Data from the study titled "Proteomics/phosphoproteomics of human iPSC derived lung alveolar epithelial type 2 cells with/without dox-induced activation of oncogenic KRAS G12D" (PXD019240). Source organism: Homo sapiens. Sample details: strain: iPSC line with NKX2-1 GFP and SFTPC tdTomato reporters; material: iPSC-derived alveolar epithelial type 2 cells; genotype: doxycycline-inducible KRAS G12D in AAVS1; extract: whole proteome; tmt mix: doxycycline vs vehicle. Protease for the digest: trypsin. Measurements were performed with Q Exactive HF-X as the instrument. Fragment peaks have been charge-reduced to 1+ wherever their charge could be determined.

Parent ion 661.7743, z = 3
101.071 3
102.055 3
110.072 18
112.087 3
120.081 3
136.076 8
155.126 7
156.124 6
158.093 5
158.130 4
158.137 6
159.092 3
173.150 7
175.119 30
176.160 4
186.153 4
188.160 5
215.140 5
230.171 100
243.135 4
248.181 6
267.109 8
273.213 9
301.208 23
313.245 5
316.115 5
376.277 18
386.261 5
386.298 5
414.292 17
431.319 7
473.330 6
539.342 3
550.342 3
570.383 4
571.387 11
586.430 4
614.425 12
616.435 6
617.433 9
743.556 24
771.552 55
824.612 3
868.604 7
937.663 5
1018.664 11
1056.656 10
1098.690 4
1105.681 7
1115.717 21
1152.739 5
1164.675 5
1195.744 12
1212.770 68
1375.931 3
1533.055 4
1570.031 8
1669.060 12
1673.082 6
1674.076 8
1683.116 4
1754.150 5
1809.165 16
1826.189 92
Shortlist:
  [TMT6plex]-ALK[TMT6plex]PPPIK[TMT6plex]LYR - 0.99
Modifications: a TMT 6/10/11-plex tag on the N-terminus, a TMT 6/10/11-plex tag on K3 and a TMT 6/10/11-plex tag on K8
Elemental formula: C87[13C]12H166N19[15N]3O19
Share of listed intensity explained: 53%
Backbone bonds with an ion: 7 of 10
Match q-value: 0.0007
Observed mass: 1982.301 Da
Order taken from the database: P6-K8, L9-Y10
Assignments: whole tag 230.171, y8 1212.770, b3 771.552, y1 175.119, a3 743.556, b1 301.208, y7 1115.717, b2 414.292, y8-NH3 1195.744, y6 1018.664, a1 273.213, y9 1570.031, imm. Y 136.076, b4 868.604, y1-NH3 158.093, a2 386.298, y10 1683.116, b8 1533.055, y7-NH3 1098.690, imm. R-NH3 112.087